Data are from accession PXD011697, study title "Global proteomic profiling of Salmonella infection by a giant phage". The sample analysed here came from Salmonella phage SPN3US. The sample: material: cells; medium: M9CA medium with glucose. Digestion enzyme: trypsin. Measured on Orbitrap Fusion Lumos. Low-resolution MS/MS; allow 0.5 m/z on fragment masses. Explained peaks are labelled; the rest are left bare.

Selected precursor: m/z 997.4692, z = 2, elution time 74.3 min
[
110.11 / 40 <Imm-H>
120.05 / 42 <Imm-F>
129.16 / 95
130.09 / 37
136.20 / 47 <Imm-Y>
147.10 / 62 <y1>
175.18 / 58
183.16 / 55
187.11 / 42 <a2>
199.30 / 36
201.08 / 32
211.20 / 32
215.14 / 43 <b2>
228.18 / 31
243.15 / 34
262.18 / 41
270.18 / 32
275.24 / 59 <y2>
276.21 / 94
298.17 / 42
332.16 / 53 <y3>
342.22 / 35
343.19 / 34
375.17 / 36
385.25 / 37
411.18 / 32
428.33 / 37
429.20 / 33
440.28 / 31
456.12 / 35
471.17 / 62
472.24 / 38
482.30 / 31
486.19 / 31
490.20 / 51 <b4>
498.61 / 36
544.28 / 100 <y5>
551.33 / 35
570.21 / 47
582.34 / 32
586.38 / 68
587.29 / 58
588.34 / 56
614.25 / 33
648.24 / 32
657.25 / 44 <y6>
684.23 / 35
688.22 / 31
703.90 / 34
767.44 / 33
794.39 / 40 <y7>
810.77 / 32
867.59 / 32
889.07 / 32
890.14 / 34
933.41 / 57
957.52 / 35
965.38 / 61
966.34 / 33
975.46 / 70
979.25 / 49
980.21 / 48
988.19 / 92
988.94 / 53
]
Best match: DVFQVDYTMTHLPDGQK 0.99
PTMs: none
Error: -0.6 ppm
Intensity explained: 22%
Backbone bonds with an ion: 8 of 16
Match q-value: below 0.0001
Protein: dihydrofolate reductase (SPN3US_0058, G5DEF1)
Protein positions: 143-159
Taxon: Salmonella phage
Precursor neutral mass: 1992.924 Da
Stretches of unproven order: D1-V2, F3-Q4, V5-T10, P13-D14